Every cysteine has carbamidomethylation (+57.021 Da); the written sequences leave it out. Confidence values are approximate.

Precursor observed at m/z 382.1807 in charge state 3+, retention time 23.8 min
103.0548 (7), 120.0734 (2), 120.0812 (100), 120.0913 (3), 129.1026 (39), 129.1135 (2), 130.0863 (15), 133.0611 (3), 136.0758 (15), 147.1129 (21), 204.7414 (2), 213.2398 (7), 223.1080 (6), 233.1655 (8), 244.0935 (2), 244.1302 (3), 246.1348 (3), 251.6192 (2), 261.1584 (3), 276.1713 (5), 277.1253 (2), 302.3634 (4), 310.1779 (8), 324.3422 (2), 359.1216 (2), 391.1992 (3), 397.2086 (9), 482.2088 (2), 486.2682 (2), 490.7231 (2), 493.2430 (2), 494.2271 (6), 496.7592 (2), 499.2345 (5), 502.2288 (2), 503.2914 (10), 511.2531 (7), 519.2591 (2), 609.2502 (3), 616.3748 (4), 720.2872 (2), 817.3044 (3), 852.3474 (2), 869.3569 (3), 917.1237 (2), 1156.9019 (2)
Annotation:
147.1129: y1 +K
310.1779: y2 +Y
397.2086: y3 +S
511.2531: y4 +N
869.3569: y7 +DQD
499.2345: y8++ +K
276.1713: b2 +FK
391.1992: b3 +D
519.2591: b4 +Q
129.1026: y1-H2O
130.0863: y1-NH3
493.2430: y4-H2O
494.2271: y4-NH3
609.2502: y5-NH3
852.3474: y7-NH3
490.7231: y8-NH3++
502.2288: b4-NH3
251.6192: b4-NH3++
244.0935: internal DQ
244.1302: internal KD
359.1216: internal DQD
120.0812: imm F
136.0758: imm Y
Ranked matches:
1. FKDQDNSYK, probability 99%
Chemical formula: C50H73N13O18
Error: +0.5 ppm
Intensity explained: 76%
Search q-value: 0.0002
Source protein: Threonine--tRNA ligase, mitochondrial (MST1, P07236)
Order not shown by the fragments: none

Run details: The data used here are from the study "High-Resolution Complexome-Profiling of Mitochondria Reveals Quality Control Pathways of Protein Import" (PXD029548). The sample was obtained from Saccharomyces cerevisiae. Experimental condition: material: isolated mitochondria; extract: digitonin-solubilised protein complexes, blue native gel slice; fraction: gel slice 113. Proteolytic enzyme: trypsin. For these measurements the instrument was Orbitrap Exploris 480.